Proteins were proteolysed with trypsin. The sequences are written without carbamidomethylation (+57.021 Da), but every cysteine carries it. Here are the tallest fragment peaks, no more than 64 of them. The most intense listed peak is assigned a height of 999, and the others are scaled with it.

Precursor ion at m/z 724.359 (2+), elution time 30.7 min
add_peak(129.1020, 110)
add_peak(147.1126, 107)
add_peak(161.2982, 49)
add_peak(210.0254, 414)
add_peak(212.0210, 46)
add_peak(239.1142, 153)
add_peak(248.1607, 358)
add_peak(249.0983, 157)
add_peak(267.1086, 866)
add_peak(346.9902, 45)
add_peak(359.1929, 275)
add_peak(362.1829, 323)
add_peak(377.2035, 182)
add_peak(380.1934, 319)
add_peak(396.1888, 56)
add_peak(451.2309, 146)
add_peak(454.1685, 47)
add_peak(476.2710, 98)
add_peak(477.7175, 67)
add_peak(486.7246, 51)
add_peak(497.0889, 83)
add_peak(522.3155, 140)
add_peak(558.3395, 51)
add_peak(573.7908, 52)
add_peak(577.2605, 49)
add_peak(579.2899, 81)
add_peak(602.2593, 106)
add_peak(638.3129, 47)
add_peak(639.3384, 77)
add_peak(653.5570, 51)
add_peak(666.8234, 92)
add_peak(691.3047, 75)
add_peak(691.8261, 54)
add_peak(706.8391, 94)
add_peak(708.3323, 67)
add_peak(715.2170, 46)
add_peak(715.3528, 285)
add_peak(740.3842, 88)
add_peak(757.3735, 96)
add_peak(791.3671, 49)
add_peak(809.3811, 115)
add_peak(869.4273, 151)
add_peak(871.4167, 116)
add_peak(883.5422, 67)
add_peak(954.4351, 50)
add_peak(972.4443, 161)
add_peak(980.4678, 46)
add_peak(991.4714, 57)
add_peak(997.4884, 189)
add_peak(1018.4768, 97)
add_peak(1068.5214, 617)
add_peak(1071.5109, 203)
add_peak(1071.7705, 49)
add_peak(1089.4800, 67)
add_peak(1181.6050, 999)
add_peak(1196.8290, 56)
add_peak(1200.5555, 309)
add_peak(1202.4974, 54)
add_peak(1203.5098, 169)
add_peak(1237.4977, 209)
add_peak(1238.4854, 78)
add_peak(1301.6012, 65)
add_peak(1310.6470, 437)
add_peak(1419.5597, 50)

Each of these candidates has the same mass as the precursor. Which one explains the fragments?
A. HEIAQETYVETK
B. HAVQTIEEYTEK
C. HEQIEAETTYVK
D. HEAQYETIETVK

A. Matched fragment ions of the b and y series: 22 for A, 5 for B, 7 for C and 8 for D.

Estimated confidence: 99%
Identified fragments: 1181.6050 is y10, 267.1086 is b2, 1068.5214 is y9, 1310.6470 is y11, 248.1607 is y2, 362.1829 is b3-18, 380.1934 is b3, 1200.5555 is b10, 715.3528 is prec-18^2, 359.1929 is y3-18, 1071.5109 is b9, 997.4884 is y8, 377.2035 is y3, 972.4443 is b8, 249.0983 is b2-18, 239.1142 is a2, 869.4273 is y7, 451.2309 is b4, 809.3811 is b7, 129.1020 is y1-18, 147.1126 is y1, 476.2710 is y4, 740.3842 is y6, 579.2899 is b5, 639.3384 is y5, 691.3047 is b6-17, 477.7175 is b8-18^2, 708.3323 is b6, 1301.6012 is b11, 396.1888 is b7-18^2, 486.7246 is b8^2, 954.4351 is b8-18, 791.3671 is b7-18